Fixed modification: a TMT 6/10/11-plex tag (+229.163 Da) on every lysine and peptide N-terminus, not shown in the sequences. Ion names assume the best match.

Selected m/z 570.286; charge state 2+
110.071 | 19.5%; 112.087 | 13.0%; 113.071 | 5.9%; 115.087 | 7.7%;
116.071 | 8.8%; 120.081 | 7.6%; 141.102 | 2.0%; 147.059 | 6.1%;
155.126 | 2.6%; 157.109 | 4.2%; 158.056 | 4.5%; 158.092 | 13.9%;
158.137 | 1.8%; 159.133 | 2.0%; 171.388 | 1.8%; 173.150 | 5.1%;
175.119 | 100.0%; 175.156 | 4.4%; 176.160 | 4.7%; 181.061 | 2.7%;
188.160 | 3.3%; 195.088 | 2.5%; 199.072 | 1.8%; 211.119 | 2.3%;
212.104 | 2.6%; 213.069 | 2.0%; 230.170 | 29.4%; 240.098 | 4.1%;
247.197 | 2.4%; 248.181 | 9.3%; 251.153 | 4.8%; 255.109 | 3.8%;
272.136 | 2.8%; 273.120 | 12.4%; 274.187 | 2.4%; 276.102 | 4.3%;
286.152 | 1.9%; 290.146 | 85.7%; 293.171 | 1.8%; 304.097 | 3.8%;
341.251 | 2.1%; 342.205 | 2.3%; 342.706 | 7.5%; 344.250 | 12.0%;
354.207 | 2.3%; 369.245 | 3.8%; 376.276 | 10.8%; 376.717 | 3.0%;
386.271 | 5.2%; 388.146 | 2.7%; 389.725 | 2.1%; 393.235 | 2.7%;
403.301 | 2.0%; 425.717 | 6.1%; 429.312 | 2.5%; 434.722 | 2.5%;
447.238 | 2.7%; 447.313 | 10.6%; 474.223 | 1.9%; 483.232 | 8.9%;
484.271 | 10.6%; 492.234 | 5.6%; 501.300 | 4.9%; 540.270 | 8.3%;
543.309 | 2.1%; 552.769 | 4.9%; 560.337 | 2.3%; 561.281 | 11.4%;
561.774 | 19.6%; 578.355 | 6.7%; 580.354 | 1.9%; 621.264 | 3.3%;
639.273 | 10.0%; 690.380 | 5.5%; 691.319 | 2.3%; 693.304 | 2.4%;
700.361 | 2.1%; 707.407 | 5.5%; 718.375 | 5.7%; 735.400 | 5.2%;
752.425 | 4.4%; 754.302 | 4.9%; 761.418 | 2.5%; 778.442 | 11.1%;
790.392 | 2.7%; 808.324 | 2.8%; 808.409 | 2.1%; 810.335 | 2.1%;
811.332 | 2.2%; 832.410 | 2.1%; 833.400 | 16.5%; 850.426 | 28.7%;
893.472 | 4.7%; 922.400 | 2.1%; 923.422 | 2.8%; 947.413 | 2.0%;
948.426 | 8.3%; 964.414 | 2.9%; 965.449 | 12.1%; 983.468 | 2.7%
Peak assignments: 175.119 is y1, 290.146 is y2, 639.273 is y5, 754.302 is y6, 386.271 is b1, 501.300 is b2, 735.400 is b4, 850.426 is b5, 425.717 is b5++, 965.449 is b6, 483.232 is b6++, 157.109 is y1-H2O, 158.092 is y1-NH3, 272.136 is y2-H2O, 273.120 is y2-NH3, 388.146 is y3-NH3, 621.264 is y5-H2O, 484.271 is b2-NH3, 718.375 is b4-NH3, 832.410 is b5-H2O, 833.400 is b5-NH3, 948.426 is b6-NH3, 474.223 is b6-H2O++, 560.337 is a3, 707.407 is a4, 561.281 is parent-H2O++, 561.774 is parent-NH3++, 112.087 is immonium R-NH3, 120.081 is immonium F, 230.170 is cleaved tag
Leading candidate: RDSFDDR - probable
Formula: C44[13C]4H75N14[15N]O17; Monoisotopic mass: 1138.5570 Da; Share of listed intensity explained: 60%; Bonds covered: 5 of 6; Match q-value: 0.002; Protein's organism: Homo sapiens; Neutral mass: 1138.557 Da

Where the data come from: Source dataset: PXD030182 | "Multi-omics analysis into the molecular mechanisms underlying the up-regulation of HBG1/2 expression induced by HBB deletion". The sample analysed here came from Homo sapiens. Sample details: strain: HUDEP2; material: cells; mixed conditions: wild type and HBB knockout. Proteolytic enzyme: trypsin. MS/MS on LTQ Orbitrap, fragmentation by HCD.